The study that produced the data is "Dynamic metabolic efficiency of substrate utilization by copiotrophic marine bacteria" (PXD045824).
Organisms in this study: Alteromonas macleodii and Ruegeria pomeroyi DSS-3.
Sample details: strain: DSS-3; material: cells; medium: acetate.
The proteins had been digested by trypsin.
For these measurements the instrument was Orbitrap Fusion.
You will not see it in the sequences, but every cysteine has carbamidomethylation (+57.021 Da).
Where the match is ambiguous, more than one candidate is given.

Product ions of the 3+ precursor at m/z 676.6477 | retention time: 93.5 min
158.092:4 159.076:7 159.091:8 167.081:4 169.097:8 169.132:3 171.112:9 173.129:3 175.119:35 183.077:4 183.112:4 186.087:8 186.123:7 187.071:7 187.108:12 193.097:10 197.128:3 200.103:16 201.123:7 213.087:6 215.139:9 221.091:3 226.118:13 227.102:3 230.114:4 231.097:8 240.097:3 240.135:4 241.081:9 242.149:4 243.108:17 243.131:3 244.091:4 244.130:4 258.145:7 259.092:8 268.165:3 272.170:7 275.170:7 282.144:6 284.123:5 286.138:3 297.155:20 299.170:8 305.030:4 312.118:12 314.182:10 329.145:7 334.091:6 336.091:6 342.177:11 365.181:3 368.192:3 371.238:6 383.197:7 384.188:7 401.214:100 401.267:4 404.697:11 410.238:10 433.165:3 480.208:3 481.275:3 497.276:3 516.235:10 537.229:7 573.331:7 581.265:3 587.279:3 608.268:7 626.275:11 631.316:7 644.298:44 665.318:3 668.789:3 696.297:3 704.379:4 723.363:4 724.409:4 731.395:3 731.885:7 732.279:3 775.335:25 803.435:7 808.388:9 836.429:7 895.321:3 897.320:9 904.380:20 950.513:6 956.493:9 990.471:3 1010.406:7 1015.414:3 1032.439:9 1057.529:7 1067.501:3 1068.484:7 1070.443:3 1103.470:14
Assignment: EEAPAGALSVAQEMGADPER
P(correct): 0.99
Share of listed intensity explained: 61% | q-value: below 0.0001 | Observed mass: 2026.921 Da | Order not shown by the fragments: A3-A7, L8-V10, P18-E19
Ions assigned:
- 158.09: y1-NH3
- 159.08: internal AD-CO
- 169.10: internal AP
- 171.11: internal VA
- 173.13: internal LS-CO
- 175.12: y1
- 183.11: internal LS-H2O
- 187.07: internal AD
- 187.11: internal SV
- 200.10: internal AQ
- 201.12: internal LS
- 213.09: internal DP
- 226.12: internal PAG
- 227.10: internal PE
- 231.10: a2
- 240.14: internal APA
- 241.08: b2-H2O
- 242.15: internal GAL
- 244.09: internal GAD
- 258.15: internal SVA
- 259.09: b2
- 284.12: internal ADP
- 297.16: internal APAG
- 299.17: internal VAQ
- 312.12: b3-H2O
- 329.15: internal AQE
- 384.19: y3-NH3
- 401.21: y3
- 410.24: internal PAGAL
- 480.21: b5-H2O
- 516.24: y4
- 537.23: b6-H2O
- 587.28: y5
- 608.27: b7-H2O
- 626.28: b7
- 644.30: y6
- 775.34: y7
- 808.39: b9-H2O
- 904.38: y8
- 1015.41: y9-NH3
- 1032.44: y9
- 1103.47: y10